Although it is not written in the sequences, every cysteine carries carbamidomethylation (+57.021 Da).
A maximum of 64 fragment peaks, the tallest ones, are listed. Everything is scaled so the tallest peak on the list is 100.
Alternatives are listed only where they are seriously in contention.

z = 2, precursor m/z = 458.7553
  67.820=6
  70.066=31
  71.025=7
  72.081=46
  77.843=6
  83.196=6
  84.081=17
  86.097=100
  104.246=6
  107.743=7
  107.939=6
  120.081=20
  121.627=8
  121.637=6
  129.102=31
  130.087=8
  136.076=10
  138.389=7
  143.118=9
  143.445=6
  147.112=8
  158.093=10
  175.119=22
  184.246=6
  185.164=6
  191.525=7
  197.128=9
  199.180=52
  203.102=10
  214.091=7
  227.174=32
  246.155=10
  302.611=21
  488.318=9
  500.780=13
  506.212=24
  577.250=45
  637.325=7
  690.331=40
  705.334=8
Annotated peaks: 175.119 -> y1 | 506.212 -> y4 | 577.250 -> y5 | 690.331 -> y6 | 227.174 -> b2 | 158.093 -> y1-NH3 | 199.180 -> a2 | 86.097 -> immonium L/I
What it could be:
#1 LLIAGNCR	0.95
Mods: only the fixed ones
Theoretical neutral mass: 915.4960 Da
Explained intensity: 47%
Backbone bonds with an ion: 4 of 7
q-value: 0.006
Source protein: NADH-ubiquinone oxidoreductase 78 kDa subunit, mitochondrial (ASPBRDRAFT_131030, A0A1L9UC52)
Protein positions: 71-78
Organism: Aspergillus brasiliensis
Order not shown by the fragments: G5-C7

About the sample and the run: In terms of species, the sample is from Aspergillus brasiliensis CBS 101740. Sample conditions: strain: CBS 101740; material: conidia; treatment: untreated control; dose: 0 J/cm2. The protease used was trypsin. Spectrometer: Q Exactive HF.